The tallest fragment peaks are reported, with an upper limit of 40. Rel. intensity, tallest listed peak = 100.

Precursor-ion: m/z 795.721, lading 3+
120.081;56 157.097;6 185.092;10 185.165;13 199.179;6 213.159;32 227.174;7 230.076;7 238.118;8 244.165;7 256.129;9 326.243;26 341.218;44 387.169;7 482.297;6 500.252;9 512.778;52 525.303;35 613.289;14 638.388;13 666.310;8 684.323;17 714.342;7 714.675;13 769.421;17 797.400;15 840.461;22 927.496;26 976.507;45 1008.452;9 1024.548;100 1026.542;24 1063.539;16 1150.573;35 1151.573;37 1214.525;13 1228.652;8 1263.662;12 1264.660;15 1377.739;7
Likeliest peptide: PDGTLEALNN[Deamidated]MGFPSAMLPSPPK
P(correct): 0.50
Other candidates: PDGTLEALN[Deamidated]NMGFPSAMLPSPPK (0.45)
Peaks accounted for, assuming the first: immonium F at 120.081, a2 at 185.092, internal NN[Deamidated] at 230.076, internal PSA-H2O at 238.118, y2 at 244.165, internal PSA at 256.129, y3 at 341.218, internal PSAM at 387.169, internal PSAML at 500.252, y10 2+ at 512.778, y5 at 525.303, b6 at 613.289, y6 at 638.388, b7-H2O at 666.310, b7 at 684.323, y7 at 769.421, b8 at 797.400, y8 at 840.461, y9 at 927.496, b10-H2O at 1008.452, y10 at 1024.548, b12 at 1214.525, y12 at 1228.652

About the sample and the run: Sample origin: Homo sapiens. Fragmentation method: HCD.